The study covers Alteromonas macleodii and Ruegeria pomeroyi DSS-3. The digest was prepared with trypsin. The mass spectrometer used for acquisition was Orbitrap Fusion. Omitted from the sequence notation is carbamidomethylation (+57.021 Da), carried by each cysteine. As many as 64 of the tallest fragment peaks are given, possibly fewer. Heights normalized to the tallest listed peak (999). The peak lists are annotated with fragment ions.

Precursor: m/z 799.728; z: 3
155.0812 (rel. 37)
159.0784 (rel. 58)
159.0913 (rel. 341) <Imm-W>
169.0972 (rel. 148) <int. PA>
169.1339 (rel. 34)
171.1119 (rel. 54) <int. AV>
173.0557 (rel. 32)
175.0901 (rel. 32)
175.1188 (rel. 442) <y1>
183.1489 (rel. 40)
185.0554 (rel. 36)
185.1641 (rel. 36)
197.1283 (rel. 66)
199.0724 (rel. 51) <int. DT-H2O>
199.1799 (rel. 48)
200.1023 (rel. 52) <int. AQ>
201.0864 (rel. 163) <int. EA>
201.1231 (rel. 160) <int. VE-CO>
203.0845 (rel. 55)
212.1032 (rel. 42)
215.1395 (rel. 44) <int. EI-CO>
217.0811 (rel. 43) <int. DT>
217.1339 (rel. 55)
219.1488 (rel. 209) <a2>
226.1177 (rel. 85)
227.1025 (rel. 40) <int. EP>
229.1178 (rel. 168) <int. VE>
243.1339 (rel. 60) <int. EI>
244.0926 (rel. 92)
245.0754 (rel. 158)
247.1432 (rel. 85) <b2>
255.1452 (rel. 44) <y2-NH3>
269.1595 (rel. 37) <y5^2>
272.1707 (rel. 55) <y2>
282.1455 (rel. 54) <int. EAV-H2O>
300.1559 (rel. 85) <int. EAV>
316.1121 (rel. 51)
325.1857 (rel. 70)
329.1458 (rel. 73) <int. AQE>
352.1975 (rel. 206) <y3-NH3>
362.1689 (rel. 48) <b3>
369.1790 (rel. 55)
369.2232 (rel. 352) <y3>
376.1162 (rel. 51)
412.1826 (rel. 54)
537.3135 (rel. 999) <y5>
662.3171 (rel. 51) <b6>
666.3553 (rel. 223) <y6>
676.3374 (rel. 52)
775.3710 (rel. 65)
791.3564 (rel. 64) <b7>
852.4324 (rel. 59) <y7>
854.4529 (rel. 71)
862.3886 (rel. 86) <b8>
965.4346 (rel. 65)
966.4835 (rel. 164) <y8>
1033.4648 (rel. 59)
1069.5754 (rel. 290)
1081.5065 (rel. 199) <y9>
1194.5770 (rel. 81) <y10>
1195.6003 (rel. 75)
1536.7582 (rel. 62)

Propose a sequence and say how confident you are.
FVDTAQEAVEIIDNWEPAPPR (confidence 0.99)

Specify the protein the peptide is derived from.
AMP nucleosidase (SPO3342, Q5LN70, Ruegeria pomeroyi), residues 265 to 285.